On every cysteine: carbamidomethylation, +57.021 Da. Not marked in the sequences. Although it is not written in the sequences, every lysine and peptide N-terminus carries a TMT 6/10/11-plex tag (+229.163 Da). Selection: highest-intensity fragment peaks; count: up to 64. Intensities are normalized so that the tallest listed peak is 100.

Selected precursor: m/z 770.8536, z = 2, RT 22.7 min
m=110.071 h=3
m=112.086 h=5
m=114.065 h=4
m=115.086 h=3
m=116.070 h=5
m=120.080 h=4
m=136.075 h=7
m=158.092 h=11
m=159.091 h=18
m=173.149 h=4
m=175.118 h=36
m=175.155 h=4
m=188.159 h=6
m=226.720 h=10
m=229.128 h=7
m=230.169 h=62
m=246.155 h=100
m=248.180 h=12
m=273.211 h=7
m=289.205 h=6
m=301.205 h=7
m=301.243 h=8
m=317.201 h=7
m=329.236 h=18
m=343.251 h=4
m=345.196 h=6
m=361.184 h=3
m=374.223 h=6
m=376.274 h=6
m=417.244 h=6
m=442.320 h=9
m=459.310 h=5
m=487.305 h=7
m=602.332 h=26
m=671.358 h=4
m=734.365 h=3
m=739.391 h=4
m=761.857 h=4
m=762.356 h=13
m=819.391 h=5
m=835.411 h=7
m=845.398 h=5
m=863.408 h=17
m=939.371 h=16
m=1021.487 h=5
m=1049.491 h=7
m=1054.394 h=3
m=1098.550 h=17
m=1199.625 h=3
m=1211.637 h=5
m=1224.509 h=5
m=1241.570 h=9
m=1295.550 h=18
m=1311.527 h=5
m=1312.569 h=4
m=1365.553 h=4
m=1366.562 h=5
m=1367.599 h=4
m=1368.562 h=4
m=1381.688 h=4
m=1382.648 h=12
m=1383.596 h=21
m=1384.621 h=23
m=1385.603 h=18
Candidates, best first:
- SGLDCTWMDAR	0.99
Error: -5.6 ppm; Cleavages seen: 10 of 10
Assigned peaks: 175.118 [y1], 246.155 [y2], 361.184 [y3], 939.371 [y7], 1054.394 [y8], 1224.509 [y10], 317.201 [b1], 374.223 [b2], 487.305 [b3], 602.332 [b4], 762.356 [b5], 863.408 [b6], 1049.491 [b7], 1295.550 [b9], 158.092 [y1-NH3], 229.128 [y2-NH3], 845.398 [b6-H2O], 289.205 [a1], 459.310 [a3], 734.365 [a5], 835.411 [a6], 1021.487 [a7], 761.857 [prec-H2O^2], 112.086 [imm(R-NH3)], 159.091 [imm(W)], 230.169 [intact tag]

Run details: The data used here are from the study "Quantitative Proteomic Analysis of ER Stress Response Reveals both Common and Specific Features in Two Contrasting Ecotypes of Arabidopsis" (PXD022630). The sample derives from Arabidopsis thaliana. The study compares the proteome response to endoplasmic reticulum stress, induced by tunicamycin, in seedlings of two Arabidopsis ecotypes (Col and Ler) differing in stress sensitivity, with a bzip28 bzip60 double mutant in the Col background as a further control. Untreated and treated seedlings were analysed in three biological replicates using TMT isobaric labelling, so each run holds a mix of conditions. Recorded for this sample: material: whole seedlings. Proteolysis was carried out with trypsin. Instrument: Q Exactive; fragmentation: HCD.